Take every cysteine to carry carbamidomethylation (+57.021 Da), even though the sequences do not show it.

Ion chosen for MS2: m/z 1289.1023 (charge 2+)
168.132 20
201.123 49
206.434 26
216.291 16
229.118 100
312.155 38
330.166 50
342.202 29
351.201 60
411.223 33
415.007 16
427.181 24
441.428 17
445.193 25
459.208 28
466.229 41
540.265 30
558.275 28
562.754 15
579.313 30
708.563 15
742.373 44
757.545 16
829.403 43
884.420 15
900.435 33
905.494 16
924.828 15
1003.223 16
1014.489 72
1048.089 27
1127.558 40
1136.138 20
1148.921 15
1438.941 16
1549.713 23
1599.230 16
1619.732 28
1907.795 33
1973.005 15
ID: VELSEINGDAGSN(+0.98)YINASYIDGFK
Match probability: 75%
Other contenders: VELSEIN(+0.98)GDAGSNYINASYIDGFK, 25%
Taxon: Homo sapiens
Marked peaks (first sequence): b2 at 229.118; y9 at 1014.489; y3 at 351.201; internal-ELS at 330.166; a2 at 201.123; y6 at 742.373; y7 at 829.403; y4 at 466.229; y10 at 1127.558; internal-ELS-H2O at 312.155; y8 at 900.435; b4-H2O at 411.223; y5 at 579.313; b5-H2O at 540.265; b3 at 342.202; b5 at 558.275; internal-ELSE at 459.208; y14 at 1549.713

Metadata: Sample organism: Homo sapiens. The sample: clinical group: histologically normal; time: adult; material: urinary bladder; extract: basic reversed-phase peptide fractionation; method: basic reversed-phase fractionation, LTQ Orbitrap Elite; fraction: 10. The proteins underwent trypsin digestion. Fragmented by HCD.